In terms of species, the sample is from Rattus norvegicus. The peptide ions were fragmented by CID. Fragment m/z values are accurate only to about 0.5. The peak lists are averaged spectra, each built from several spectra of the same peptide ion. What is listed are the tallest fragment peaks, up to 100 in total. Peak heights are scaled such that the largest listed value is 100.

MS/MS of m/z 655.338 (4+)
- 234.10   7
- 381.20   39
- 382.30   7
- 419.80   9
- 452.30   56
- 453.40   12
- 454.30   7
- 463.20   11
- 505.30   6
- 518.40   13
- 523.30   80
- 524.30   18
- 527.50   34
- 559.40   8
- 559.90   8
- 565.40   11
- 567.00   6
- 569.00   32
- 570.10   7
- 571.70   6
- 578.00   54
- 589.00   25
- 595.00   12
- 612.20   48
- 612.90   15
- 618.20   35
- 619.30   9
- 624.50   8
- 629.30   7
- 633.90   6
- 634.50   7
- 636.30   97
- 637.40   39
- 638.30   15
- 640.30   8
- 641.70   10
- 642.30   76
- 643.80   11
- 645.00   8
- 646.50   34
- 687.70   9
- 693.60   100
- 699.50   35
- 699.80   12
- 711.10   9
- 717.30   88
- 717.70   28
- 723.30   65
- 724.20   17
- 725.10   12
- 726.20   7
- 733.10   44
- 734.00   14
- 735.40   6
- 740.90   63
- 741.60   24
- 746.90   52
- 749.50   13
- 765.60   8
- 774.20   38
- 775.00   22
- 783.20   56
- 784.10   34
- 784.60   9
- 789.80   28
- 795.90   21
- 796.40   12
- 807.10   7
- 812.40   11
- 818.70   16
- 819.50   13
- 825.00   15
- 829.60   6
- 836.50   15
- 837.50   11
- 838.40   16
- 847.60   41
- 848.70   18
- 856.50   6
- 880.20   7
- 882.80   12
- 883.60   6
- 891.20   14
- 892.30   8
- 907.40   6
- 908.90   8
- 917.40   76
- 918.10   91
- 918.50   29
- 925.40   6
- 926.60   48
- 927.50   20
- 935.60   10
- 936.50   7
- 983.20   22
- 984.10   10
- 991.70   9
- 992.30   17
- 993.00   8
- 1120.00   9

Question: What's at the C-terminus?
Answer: K = lysine.

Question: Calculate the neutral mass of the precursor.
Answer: Computed: 2617.323 Da. Method: (m/z − 1.00728) × 4.

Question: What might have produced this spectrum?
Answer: GIHC[+57.0215]AIDASQTPDVVFASILAAFSK (0.99)

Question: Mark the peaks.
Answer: y2 (234.10); y3 (381.20); y3 13C (382.30); b8++ (419.80); y4 (452.30); y4 13C (453.40); b9++ (463.20); y5-H2O (505.30); y5 (523.30); y5 13C (524.30); b10++ (527.50); b11++ (578.00); y6 (636.30); y6 13C (637.40); y14++ (733.10); y7 (749.50); b15++ or y15++ (783.20); y8 (836.50); b8 (838.40); y16++ (847.60); b16++ (856.50); y17++ (891.20); b9 (925.40); y18++ (926.60); b18++ (935.60); b19-H2O++ (983.20); b19++ (992.30); b22++ (1120.00)

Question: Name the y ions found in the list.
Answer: y2, y3, y4, y5, y6, y7, y8, y14, y16, y17 and y18.

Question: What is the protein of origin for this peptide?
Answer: Adenylate kinase 2, mitochondrial (Ak2, P29410), residues 205 to 229.

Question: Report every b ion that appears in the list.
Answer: b8, b9, b10, b11, b16, b18, b19 and b22.